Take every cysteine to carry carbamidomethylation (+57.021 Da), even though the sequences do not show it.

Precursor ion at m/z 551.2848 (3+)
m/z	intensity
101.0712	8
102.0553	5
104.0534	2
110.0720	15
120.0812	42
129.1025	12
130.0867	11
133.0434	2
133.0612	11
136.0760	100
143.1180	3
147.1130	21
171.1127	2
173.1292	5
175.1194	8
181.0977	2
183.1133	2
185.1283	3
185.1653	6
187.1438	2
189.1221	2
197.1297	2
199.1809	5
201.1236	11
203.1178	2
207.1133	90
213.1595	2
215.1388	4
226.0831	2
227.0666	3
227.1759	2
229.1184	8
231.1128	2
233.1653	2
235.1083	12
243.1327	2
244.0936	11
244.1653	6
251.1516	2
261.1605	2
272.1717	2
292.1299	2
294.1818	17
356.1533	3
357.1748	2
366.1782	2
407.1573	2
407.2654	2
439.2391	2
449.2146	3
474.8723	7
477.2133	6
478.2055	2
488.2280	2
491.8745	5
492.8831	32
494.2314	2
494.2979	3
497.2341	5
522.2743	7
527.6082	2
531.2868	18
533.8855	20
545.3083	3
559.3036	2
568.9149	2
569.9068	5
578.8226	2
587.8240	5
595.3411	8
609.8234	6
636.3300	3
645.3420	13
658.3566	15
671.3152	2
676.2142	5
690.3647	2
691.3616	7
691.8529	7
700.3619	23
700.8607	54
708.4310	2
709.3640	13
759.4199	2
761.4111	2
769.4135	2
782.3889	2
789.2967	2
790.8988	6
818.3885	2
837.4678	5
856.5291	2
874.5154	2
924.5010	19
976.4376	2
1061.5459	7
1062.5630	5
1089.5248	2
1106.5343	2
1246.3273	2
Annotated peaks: 101.0712 immonium Q, 102.0553 immonium E, 110.0720 immonium H, 120.0812 immonium F, 129.1025 y1-H2O, 130.0867 y1-NH3, 136.0760 immonium Y, 147.1130 y1, 173.1292 SL-CO internal, 183.1133 SL-H2O internal, 187.1438 IT-CO internal, 197.1297 IT-H2O internal, 201.1236 SL internal, 207.1133 a2, 215.1388 IT internal, 229.1184 DL internal, 233.1653 LF-CO internal, 235.1083 b2, 243.1327 EI internal, 244.0936 QD internal, 251.1516 LH internal, 261.1605 LF internal, 292.1299 YQ internal, 294.1818 y2, 356.1533 b6-NH3^2, 357.1748 QDL internal, 366.1782 DLH internal, 407.1573 YQD internal, 407.2654 y3, 494.2979 y4, 522.2743 y9-H2O^2, 531.2868 y9^2, 578.8226 y10-H2O^2, 587.8240 y10^2, 595.3411 y5, 636.3300 y11-H2O^2, 645.3420 y11^2, 671.3152 b12-NH3^2, 700.3619 y12-H2O^2, 700.8607 y12-NH3^2, 708.4310 y6, 709.3640 y12^2, 782.3889 y13-NH3^2, 790.8988 y13^2, 837.4678 y7, 924.5010 y8, 1061.5459 y9
Sequence: AYQDLHSEITSLFK (very high)
Modifications: none
Chemical formula: C75H114N18O24
Calculated monoisotopic mass: 1650.8253 Da
Precursor mass error: +4.4 ppm
Share of listed intensity explained: 71%
Observed mass: 1650.833 Da

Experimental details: Sample source (organism): Homo sapiens. The fragments were produced by HCD.